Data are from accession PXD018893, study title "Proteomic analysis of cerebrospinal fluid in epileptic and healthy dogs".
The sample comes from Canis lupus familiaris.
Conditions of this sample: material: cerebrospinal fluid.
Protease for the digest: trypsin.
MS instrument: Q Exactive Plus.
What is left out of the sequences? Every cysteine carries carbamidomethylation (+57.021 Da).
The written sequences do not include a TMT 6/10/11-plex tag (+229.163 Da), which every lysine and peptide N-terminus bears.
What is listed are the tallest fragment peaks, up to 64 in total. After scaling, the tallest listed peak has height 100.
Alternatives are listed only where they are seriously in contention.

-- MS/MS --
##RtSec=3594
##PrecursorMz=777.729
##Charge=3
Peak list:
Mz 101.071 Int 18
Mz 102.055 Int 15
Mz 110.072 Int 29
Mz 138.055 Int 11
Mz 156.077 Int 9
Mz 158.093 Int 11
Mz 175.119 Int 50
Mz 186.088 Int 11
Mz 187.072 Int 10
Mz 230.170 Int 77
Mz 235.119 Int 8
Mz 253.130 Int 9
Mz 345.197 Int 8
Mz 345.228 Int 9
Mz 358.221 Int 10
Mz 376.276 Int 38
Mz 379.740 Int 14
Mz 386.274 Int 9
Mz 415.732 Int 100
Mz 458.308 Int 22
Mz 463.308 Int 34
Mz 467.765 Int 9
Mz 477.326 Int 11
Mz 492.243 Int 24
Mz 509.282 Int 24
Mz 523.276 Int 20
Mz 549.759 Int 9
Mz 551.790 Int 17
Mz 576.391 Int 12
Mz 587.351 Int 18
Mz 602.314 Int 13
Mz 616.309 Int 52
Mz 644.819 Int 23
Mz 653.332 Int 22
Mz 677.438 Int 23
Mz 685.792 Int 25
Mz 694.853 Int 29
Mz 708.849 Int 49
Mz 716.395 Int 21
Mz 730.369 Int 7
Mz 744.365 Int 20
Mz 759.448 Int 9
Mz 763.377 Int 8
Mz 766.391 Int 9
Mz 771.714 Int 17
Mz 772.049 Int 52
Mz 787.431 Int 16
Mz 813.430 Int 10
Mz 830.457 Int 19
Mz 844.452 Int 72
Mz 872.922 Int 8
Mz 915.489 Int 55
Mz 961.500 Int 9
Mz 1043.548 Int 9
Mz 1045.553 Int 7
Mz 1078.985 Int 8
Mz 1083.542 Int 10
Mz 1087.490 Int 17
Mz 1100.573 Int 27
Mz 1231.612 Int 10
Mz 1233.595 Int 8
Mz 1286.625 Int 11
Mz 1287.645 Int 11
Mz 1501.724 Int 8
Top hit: RVTEDSQGEGQAGAEELAVR (99%)
Theoretical neutral mass: 2330.1665 Da; Explained intensity: 65%; Cleavages seen: 15 of 19; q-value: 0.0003; Neutral mass: 2330.165 Da; Residues the ladder does not order: V2-E4, S6-Q7, A18-V19
Labelled peaks: y1 = 175.119, y3 = 345.228, y4 = 458.308, y5 = 587.351, y6 = 716.395, y7 = 787.431, y8 = 844.452, y9 = 915.489, y10 = 1043.548, y11 = 1100.573, y13 = 1286.625, y15 = 1501.724, b1 = 386.274, b4^2 = 358.221, b5 = 830.457, b5^2 = 415.732, b7 = 1045.553, b7^2 = 523.276, b8^2 = 551.790, b9 = 1231.612, b9^2 = 616.309, b10^2 = 644.819, b11^2 = 708.849, b12^2 = 744.365, b15^2 = 872.922, y1-NH3 = 158.093, y11-NH3 = 1083.542, b5-NH3 = 813.430, precursor-NH3^3 = 772.049, int QG = 186.088, int GE = 187.072, Imm-Q = 101.071, Imm-E = 102.055, tag ion = 230.170